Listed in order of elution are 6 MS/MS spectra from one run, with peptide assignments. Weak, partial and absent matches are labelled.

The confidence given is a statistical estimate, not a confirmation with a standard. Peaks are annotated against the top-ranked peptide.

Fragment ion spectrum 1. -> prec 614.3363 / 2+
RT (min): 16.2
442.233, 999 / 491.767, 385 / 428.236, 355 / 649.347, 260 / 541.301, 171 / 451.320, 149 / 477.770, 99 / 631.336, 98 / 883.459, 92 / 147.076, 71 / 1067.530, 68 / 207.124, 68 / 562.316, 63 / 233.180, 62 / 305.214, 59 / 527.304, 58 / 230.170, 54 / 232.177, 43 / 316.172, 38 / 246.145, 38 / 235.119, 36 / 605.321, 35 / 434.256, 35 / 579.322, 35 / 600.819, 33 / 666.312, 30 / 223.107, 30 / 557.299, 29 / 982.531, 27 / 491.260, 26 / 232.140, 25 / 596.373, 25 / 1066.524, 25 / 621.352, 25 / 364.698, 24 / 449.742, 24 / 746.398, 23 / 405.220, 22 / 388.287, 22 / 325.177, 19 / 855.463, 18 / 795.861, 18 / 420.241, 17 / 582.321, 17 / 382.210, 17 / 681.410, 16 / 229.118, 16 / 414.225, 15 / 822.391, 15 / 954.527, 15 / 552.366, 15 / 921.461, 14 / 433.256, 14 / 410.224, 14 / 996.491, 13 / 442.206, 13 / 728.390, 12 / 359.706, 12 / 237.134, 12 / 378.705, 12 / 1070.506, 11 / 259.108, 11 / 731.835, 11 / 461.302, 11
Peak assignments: 147.076 (y1) | 246.145 (y2) | 579.322 (y5) | 434.256 (b1) | 562.316 (b2) | 649.347 (b3) | 746.398 (b4) | 883.459 (b5) | 442.233 (b5^2) | 982.531 (b6) | 491.767 (b6^2) | 541.301 (b7^2) | 229.118 (y2-NH3) | 631.336 (b3-H2O) | 728.390 (b4-H2O) | 621.352 (a3) | 855.463 (a5) | 954.527 (a6) | 207.124 (int. PH-CO) | 235.119 (int. PH) | 237.134 (int. HV) | 433.256 (int. PHVV) | 305.214 (cleaved tag)
Rank 1: (+304.21)-EQSPHVVQ - near certain, 99%
Mods: a TMTpro tag on the N-terminus
Chemical formula: C47[13C]7H87N13[15N]2O17
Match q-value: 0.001

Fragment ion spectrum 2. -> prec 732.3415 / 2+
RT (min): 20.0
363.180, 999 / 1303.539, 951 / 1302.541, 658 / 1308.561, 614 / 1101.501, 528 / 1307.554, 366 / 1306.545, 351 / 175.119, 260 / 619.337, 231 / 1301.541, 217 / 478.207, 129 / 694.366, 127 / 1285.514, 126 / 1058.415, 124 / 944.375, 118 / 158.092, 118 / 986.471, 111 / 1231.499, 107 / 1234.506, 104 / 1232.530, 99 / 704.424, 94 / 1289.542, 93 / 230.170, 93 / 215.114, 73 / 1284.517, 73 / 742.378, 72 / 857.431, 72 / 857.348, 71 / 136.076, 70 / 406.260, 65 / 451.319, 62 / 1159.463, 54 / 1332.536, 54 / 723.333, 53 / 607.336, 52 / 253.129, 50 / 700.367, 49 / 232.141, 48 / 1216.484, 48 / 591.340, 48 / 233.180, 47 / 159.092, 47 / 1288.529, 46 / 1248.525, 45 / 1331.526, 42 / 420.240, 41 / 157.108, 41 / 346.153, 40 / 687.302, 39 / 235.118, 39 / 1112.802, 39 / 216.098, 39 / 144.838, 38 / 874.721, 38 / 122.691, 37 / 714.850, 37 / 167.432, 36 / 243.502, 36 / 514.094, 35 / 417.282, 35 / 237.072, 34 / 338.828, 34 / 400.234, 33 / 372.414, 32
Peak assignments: 175.119 (y1) | 232.141 (y2) | 363.180 (y3) | 478.207 (y4) | 857.348 (y7) | 944.375 (y8) | 1058.415 (y9) | 406.260 (b1) | 607.336 (b3) | 694.366 (b4) | 857.431 (b5) | 986.471 (b6) | 1101.501 (b7) | 1232.530 (b8) | 1289.542 (b9) | 157.108 (y1-H2O) | 158.092 (y1-NH3) | 215.114 (y2-NH3) | 346.153 (y3-NH3) | 723.333 (parent-H2O^2) | 136.076 (Y immonium)
Rank 1: (+304.21)-TNSSYEDMGR - near certain, 99%
Mods: a TMTpro tag on the N-terminus
Chemical formula: C53[13C]7H95N15[15N]2O23S
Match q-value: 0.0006

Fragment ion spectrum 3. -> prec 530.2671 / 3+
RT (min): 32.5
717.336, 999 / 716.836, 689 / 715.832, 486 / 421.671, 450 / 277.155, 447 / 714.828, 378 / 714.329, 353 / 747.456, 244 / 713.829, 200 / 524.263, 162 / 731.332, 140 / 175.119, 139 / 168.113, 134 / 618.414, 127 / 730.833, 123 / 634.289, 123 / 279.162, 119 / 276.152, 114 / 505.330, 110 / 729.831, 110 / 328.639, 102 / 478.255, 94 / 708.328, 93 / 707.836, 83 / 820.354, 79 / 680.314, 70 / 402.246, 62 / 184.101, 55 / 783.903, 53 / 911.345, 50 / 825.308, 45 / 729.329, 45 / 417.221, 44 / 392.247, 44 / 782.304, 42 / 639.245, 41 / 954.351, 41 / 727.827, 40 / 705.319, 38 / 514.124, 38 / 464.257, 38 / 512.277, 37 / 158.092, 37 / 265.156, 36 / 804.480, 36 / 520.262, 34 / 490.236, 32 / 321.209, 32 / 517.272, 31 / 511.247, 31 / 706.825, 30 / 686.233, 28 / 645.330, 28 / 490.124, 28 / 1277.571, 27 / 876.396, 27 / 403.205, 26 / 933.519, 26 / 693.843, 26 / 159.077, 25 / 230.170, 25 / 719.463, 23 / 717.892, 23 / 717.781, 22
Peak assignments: 175.119 (y1) | 403.205 (y5) | 490.236 (y6) | 634.289 (y8) | 421.671 (y10^2) | 392.247 (b1) | 505.330 (b2) | 618.414 (b3) | 747.456 (b4) | 804.480 (b5) | 158.092 (y1-NH3) | 825.308 (y10-NH3) | 954.351 (y11-NH3) | 719.463 (a4) | 524.263 (parent-H2O^3)
Rank 1: (+304.21)-SLLEGEGSSGGGGR plus a sodium ion in place of a proton (+21.982 Da), site not determined - very likely, 90%

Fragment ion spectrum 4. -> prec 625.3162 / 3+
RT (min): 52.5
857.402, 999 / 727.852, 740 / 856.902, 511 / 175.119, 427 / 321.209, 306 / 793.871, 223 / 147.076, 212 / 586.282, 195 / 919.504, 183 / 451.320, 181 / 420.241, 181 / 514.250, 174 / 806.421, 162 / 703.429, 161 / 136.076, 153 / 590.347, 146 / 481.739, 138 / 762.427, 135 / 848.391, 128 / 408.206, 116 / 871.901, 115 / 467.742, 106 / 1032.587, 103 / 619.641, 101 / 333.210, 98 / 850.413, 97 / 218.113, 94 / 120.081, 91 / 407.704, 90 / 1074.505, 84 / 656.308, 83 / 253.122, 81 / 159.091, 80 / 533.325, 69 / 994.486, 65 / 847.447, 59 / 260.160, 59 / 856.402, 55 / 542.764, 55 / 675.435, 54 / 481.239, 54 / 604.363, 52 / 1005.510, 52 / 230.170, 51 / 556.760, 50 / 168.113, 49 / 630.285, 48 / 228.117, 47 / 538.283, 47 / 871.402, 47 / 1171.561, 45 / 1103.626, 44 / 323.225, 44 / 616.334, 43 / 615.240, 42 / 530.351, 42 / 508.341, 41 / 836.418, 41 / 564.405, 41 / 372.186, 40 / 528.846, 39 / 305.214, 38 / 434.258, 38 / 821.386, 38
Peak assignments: 175.119 (y1) | 762.427 (y6) | 514.250 (y8^2) | 727.852 (y12^2) | 420.241 (b1) | 533.325 (b2) | 604.363 (b3) | 847.447 (b5) | 619.641 (parent-NH3^3) | 120.081 (F immonium) | 305.214 (cleaved tag)
Rank 1: (+304.21)-DIANENEAQFQIR with a sodium ion in place of a proton (+21.982 Da) (unlocalised) - very likely, 90%

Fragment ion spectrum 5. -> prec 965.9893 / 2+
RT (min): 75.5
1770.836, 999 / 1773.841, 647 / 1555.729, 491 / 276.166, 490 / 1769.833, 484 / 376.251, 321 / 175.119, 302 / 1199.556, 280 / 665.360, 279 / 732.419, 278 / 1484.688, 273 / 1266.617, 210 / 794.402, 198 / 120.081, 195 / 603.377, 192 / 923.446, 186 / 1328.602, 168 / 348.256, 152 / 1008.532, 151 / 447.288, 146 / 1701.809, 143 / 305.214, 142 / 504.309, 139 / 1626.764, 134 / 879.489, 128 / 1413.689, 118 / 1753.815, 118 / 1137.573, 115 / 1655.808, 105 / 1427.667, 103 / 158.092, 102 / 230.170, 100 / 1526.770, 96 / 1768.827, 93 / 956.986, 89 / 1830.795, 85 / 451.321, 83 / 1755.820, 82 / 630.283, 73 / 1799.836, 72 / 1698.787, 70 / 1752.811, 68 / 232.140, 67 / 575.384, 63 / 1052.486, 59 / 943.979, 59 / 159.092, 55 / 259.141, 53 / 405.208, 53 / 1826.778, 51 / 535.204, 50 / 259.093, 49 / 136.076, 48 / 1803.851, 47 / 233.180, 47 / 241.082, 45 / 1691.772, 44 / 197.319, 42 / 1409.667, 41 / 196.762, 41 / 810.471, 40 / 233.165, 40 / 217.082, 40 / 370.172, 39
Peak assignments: 175.119 (y1) | 276.166 (y2) | 405.208 (y3) | 665.360 (y5) | 794.402 (y6) | 923.446 (y7) | 1052.486 (y8) | 1199.556 (y9) | 1328.602 (y10) | 1427.667 (y11) | 1484.688 (y12) | 1555.729 (y13) | 376.251 (b1) | 447.288 (b2) | 504.309 (b3) | 603.377 (b4) | 732.419 (b5) | 879.489 (b6) | 1008.532 (b7) | 1137.573 (b8) | 1266.617 (b9) | 1413.689 (b10) | 1526.770 (b11) | 1655.808 (b12) | 158.092 (y1-NH3) | 259.141 (y2-NH3) | 1409.667 (y11-H2O) | 348.256 (a1) | 575.384 (a4) | 956.986 (parent-H2O^2) | 241.082 (int. EE-H2O) | 259.093 (int. EE) | 535.204 (int. EFEE) | 120.081 (F immonium) | 305.214 (cleaved tag)
Rank 1: (+304.21)-AAGVEFEEEFLETR - near certain, 99%
Mods: a TMTpro tag on the N-terminus
Chemical formula: C80[13C]7H132N18[15N]2O29
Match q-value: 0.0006

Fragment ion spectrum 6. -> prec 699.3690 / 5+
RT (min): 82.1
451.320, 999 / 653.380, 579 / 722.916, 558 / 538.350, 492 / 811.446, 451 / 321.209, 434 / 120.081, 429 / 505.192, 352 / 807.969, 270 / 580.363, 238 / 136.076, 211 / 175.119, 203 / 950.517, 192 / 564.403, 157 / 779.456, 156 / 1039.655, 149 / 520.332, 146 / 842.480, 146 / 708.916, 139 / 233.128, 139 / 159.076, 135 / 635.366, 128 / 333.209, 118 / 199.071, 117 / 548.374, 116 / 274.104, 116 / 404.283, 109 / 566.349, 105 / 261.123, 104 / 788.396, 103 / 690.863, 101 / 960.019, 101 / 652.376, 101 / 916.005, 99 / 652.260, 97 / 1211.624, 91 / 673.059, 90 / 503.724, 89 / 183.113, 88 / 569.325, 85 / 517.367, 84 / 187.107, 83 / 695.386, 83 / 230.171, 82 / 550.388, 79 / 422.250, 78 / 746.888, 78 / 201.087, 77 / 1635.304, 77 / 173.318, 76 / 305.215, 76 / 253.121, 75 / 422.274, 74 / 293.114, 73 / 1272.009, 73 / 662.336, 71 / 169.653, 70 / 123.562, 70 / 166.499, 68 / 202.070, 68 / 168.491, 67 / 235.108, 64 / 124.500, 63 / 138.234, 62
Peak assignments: 451.320 (y1) | 538.350 (y2) | 653.380 (y3) | 811.446 (y5) | 788.396 (y11^2) | 404.283 (b1) | 517.367 (b2) | 569.325 (b7^2) | 722.916 (b10^2) | 779.456 (b11^2) | 807.969 (b12^2) | 916.005 (b14^2) | 1211.624 (b19^2) | 635.366 (y3-H2O) | 1039.655 (b7-H3PO4) | 842.480 (b13-H2O^2) | 950.517 (b15-H2O^2) | 159.076 (int. SA) | 233.128 (int. PY-CO) | 261.123 (int. PY) | 274.104 (int. GSE) | 293.114 (int. YE) | 505.192 (int. PYED) | 652.260 (int. PYEDF) | 120.081 (F immonium) | 136.076 (Y immonium) | 305.215 (cleaved tag)
Rank 1: (+304.21)-VLS(+79.97)PLRSPPLLGSESPYEDFLSADSK(+304.21) - likely, 80%; alternatively (+304.21)-VLSPLRS(+79.97)PPLLGSESPYEDFLSADSK(+304.21) - long shot, 15%
Too few site-determining ions to place the modification firmly.

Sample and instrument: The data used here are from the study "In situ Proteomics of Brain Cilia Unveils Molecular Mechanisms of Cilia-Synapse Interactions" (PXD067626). Taxonomy: Mus musculus. The protease here was trypsin. Fragmentation was carried out by HCD.